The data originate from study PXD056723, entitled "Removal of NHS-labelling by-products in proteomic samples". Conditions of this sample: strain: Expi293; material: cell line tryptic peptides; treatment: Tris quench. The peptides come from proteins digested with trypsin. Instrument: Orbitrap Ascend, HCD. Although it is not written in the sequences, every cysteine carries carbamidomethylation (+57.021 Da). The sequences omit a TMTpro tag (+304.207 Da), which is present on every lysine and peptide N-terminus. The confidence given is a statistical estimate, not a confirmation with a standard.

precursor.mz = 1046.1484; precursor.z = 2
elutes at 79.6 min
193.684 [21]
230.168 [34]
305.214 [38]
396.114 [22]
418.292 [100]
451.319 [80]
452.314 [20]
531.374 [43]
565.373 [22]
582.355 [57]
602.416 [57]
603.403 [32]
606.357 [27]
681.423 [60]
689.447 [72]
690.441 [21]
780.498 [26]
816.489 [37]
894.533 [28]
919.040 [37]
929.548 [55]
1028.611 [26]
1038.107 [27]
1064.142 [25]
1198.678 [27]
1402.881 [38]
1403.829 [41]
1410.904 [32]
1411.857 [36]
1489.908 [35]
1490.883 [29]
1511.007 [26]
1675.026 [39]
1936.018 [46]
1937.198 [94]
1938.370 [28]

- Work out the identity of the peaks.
  y1 +K (451.32); y2 +M (582.36); y3 +V (681.42); y4 +V (780.50); y10 (1402.88); y11 +S (1489.91); b1 +I (418.29); b2 +L (531.37); b3 +A (602.42); b4 +S (689.45); b11 (1410.90); tag ion (305.21)

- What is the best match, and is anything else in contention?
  {"ILASPVELALVVMK": "99%"}

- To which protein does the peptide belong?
  UDP-glucose:glycoprotein glucosyltransferase 1 (UGGT1, Q9NYU2, Homo sapiens), residues 334 to 347.

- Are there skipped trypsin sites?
  None.